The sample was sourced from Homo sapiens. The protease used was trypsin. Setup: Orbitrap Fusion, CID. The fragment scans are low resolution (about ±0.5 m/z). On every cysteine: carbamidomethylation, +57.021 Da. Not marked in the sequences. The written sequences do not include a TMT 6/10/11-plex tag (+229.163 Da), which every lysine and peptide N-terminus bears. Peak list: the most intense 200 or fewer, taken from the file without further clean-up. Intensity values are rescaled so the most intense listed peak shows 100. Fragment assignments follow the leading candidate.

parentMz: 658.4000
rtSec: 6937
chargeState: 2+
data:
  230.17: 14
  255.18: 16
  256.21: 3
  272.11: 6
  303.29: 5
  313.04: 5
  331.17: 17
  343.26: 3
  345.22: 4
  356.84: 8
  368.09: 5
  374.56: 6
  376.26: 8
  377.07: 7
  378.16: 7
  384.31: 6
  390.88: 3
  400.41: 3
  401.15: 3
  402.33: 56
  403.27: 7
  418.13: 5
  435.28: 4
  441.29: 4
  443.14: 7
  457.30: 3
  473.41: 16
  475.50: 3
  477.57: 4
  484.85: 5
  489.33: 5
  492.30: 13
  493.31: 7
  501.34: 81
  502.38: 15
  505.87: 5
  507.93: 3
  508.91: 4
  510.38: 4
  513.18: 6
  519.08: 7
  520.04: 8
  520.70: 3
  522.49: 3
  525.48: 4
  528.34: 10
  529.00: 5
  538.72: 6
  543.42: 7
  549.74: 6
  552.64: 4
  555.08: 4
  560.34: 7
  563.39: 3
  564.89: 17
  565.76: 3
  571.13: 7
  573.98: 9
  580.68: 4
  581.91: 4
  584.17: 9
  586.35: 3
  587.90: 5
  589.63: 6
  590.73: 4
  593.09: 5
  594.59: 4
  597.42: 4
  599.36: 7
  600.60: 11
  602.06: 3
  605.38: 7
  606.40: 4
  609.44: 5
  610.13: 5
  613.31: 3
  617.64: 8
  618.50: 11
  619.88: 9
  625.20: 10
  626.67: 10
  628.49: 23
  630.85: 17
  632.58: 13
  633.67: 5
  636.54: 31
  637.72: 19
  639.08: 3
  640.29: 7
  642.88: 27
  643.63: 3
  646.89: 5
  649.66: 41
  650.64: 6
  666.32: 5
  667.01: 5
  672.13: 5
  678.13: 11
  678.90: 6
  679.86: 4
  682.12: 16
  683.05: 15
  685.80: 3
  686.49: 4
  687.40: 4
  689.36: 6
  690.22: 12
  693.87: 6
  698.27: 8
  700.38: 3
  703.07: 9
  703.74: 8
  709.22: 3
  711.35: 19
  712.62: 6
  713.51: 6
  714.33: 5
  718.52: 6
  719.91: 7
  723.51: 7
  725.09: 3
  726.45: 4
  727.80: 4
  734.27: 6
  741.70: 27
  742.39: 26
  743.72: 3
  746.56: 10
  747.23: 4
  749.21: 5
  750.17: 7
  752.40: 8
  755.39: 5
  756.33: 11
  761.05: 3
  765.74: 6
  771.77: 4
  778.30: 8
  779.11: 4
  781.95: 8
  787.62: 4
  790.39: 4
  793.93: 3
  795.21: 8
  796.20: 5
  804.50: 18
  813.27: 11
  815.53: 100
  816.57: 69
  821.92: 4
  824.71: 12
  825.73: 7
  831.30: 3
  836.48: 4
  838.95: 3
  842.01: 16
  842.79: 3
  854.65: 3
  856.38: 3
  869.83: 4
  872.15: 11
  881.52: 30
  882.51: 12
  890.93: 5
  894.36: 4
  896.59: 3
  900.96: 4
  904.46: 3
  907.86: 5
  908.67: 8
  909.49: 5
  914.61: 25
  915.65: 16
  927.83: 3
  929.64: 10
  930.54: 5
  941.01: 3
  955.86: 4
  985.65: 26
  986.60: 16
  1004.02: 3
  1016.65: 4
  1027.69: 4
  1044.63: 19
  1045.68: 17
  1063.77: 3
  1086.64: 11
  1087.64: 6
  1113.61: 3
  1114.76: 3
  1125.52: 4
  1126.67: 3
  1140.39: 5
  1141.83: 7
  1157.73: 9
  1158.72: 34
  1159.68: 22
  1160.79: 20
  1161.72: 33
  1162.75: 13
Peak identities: 272.11 = y2; 435.28 = y3; 492.30 = y4; 605.38 = y5; 815.53 = y7; 914.61 = y8; 985.65 = y9; 331.17 = b1; 402.33 = b2; 501.34 = b3; 711.35 = b5; 824.71 = b6; 881.52 = b7; 1044.63 = b8; 255.18 = y2-NH3; 473.41 = a3; 649.66 = precursor-H2O++; 403.27 = b2 iso1; 502.38 = b3 iso1; 825.73 = b6 iso1; 882.51 = b7 iso1; 915.65 = y8 iso1; 986.60 = y9 iso1
Ranked matches:
  TAVPILGYPR: confident
Modified residues: only the fixed ones | Chemical formula: C59[13C]4H103N14[15N]O15 | Monoisotopic mass: 1314.7863 Da | Error: -0.6 ppm | Backbone bonds with an ion: 7 of 9 | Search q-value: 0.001 | Source protein: Solute carrier organic anion transporter family member 4A1 (SLCO4A1, Q96BD0) | Location: 324-333 | Species: Homo sapiens | Observed mass: 1314.785 Da | Cleavage: one end was not made by the enzyme